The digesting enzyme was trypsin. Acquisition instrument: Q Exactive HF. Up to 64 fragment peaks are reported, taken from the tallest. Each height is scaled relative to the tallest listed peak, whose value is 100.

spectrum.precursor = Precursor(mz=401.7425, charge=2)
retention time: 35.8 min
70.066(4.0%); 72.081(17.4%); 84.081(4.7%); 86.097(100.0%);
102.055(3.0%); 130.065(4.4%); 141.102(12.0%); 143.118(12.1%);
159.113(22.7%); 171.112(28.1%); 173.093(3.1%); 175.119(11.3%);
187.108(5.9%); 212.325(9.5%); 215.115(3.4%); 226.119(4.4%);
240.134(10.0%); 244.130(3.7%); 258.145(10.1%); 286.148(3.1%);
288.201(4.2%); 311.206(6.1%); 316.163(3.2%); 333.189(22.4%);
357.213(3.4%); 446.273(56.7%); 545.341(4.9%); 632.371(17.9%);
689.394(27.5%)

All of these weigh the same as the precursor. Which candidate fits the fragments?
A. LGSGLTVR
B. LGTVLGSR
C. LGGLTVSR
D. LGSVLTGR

Answer: D, LGSVLTGR. Matched b and y ions by option: 6 for A, 4 for B, 4 for C and 9 for D.

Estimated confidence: confident, 99%
Matched peaks: L/I immonium (86.097); y4 (446.273); b2 (171.112); y7 (689.394); SV-CO internal (159.113); y3 (333.189); y6 (632.371); V immonium (72.081); a2 (143.118); y1 (175.119); b3 (258.145); b3-H2O (240.134); SV internal (187.108); y5 (545.341); GSV-H2O internal (226.119); GSV internal (244.130); y2-NH3 (215.115); b4 (357.213); y3-NH3 (316.163)